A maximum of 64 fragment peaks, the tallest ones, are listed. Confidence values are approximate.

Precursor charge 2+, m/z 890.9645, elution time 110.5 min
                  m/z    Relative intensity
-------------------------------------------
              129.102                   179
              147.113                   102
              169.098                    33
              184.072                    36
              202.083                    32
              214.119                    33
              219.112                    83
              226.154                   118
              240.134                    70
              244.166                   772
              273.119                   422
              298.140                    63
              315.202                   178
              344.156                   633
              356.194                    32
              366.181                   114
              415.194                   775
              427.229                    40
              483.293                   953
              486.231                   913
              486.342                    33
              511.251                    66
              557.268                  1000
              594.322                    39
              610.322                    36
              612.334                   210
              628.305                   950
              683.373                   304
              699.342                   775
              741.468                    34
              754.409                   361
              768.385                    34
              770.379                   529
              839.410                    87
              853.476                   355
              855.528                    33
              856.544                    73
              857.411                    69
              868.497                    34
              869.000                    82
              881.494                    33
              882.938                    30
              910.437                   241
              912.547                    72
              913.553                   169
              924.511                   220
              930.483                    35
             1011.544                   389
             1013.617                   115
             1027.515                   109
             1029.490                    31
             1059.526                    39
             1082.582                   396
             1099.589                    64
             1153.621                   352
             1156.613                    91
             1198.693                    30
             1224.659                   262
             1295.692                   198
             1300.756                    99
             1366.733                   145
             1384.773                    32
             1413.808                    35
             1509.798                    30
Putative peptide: (+43.01)-SAAAAAAAAASAVAAEPAAPK, high
Elemental formula: C75H125N23O27; Precursor mass error: +1.6 ppm; Explained intensity: 88%; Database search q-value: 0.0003; Precursor neutral mass: 1779.914 Da; Residues the ladder does not order: S1-A2, P17-A18
Interpreted peaks: 129.102 is y1-H2O; 147.113 is y1; 169.098 is int. PA; 184.072 is b2-H2O; 202.083 is b2; 214.119 is int. AAA; 226.154 is y2-H2O; 240.134 is int. PAA; 244.166 is y2; 273.119 is b3; 298.140 is int. AEP; 315.202 is y3; 344.156 is b4; 415.194 is b5; 483.293 is y5; 486.231 is b6; 557.268 is b7; 594.322 is y6-H2O; 612.334 is y6; 628.305 is b8; 683.373 is y7; 699.342 is b9; 754.409 is y8; 770.379 is b10; 853.476 is y9; 857.411 is b11; 910.437 is b12-H2O; 924.511 is y10; 1011.544 is y11; 1027.515 is b13; 1082.582 is y12; 1153.621 is y13; 1224.659 is y14; 1295.692 is y15; 1366.733 is y16

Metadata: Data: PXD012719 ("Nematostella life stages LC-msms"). Sample: Nematostella vectensis. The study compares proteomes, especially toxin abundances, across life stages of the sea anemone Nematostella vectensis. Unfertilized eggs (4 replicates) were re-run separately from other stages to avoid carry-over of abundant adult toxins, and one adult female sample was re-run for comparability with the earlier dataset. Protein cleavage by trypsin. The peptide ions were fragmented by HCD; the mass spectrometer was Q Exactive.